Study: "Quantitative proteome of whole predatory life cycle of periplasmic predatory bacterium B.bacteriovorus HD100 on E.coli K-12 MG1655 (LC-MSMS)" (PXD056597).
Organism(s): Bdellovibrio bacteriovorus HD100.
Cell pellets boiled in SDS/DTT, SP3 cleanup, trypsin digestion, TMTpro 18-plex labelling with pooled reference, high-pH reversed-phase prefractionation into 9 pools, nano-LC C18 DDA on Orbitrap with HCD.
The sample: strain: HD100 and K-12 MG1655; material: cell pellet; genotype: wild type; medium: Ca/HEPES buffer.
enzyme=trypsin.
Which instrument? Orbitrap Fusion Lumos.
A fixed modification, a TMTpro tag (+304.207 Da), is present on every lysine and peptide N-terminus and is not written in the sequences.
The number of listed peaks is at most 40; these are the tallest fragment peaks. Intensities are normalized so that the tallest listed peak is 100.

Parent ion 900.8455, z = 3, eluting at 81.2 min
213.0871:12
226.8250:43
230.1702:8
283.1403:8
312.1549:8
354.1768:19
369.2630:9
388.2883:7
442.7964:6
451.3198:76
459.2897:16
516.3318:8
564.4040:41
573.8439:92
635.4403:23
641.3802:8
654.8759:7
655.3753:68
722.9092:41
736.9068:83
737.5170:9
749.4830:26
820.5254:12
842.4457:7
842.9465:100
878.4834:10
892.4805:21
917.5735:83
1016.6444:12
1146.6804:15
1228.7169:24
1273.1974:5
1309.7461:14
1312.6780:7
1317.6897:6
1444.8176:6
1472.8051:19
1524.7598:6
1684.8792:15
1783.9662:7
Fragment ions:
451.32: y1
564.40: y2
635.44: y3
749.48: y4
820.53: y5
917.57: y6
459.29: y6++
1016.64: y7
1228.72: y9
737.52: b1
369.26: b1++
442.80: b2++
516.33: b3++
1146.68: b4
573.84: b4++
1309.75: b5
655.38: b5++
1472.81: b6
736.91: b6++
1684.88: b8
842.95: b8++
1783.97: b9
892.48: b9++
1444.82: a6
213.09: internal PD
283.14: internal PAN
312.15: internal PDV
354.18: internal PANA
Likeliest peptide: KFFDYYPDVPANAIK [firm]
Modified residues: only the fixed ones | Formula: C111[13C]21H197N21[15N]6O32 | Error: +0.1 ppm | Source protein: Prepilin-type N-terminal cleavage/methylation domain-containing protein (Bd2210, Q6ML13) | Position in protein: 82-96 | Protein's organism: Bdellovibrio bacteriovorus | Residues the ladder does not order: P7-D8